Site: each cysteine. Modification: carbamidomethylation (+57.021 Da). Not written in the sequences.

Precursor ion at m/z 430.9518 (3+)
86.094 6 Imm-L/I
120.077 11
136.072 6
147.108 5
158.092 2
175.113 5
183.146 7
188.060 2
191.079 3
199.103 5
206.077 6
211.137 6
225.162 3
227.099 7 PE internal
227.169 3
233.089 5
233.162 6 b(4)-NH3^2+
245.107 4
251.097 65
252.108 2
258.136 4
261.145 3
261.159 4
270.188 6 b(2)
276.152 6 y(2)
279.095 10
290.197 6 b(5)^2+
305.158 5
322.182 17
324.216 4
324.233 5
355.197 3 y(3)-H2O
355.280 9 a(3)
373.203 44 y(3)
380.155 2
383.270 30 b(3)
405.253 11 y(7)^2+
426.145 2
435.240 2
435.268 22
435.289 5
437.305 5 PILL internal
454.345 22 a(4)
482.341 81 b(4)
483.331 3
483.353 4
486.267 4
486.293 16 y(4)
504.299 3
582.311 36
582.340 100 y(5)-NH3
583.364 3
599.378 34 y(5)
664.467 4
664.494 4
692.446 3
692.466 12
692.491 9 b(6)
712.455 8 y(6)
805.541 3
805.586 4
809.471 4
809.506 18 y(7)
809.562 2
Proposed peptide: RLLVPILLPEK (99%)
Chemical formula: C62H111N15O14
Calculated monoisotopic mass: 1289.8435 Da
Error: -7.7 ppm
Share of listed intensity explained: 58%
Bonds covered: 8 of 10
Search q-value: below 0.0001
Protein's organism: Homo sapiens
Neutral mass: 1289.834 Da
Order not fixed by the main ion series: R1-L2, E10-K11

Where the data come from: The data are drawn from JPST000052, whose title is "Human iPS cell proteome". Sample source (organism): Homo sapiens. Sample conditions: strain: 201B7 (induced pluripotent stem cell line); material: cells. Protein digestion was performed with trypsin. Instrument | TripleTOF 5600.